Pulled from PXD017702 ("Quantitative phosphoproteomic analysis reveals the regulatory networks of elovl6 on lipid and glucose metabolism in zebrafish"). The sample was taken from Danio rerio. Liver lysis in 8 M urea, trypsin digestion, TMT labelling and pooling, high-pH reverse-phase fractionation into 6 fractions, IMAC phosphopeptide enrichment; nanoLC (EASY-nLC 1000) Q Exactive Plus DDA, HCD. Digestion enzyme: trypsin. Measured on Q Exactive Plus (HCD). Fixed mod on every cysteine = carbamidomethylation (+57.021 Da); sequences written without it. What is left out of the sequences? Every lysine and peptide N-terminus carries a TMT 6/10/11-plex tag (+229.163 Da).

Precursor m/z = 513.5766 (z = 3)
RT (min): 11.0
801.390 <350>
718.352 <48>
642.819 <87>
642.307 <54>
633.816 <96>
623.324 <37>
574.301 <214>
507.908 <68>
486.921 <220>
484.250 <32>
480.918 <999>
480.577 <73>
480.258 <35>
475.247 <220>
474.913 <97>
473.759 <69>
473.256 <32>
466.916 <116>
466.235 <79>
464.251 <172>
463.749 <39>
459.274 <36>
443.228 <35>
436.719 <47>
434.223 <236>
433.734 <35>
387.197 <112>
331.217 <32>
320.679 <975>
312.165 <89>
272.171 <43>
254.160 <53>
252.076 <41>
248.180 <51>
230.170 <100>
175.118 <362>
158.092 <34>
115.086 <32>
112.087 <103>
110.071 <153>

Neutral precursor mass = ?
1537.708 Da, from (m/z − 1.00728) × 3.

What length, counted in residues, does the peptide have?
Its length is 11 residues.

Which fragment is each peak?
ion	m/z
y1	175.118
y3	387.197
y5++	320.679
b1	331.217
b2	459.274
b3	574.301
b5	718.352
y1-NH3	158.092
y5-NH3	623.324
y5-NH3++	312.165
y8-H3PO4++	434.223
b6-H3PO4	801.390
b10-H3PO4++	633.816
prec-H3PO4+++	480.918
internal PR	254.160
internal PRPD	466.235
imm. R-NH3	112.087
tag ion	230.170

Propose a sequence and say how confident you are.
TQDSGT[Phospho]PRPDR (0.98)

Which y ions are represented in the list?
y1, y3 and y5.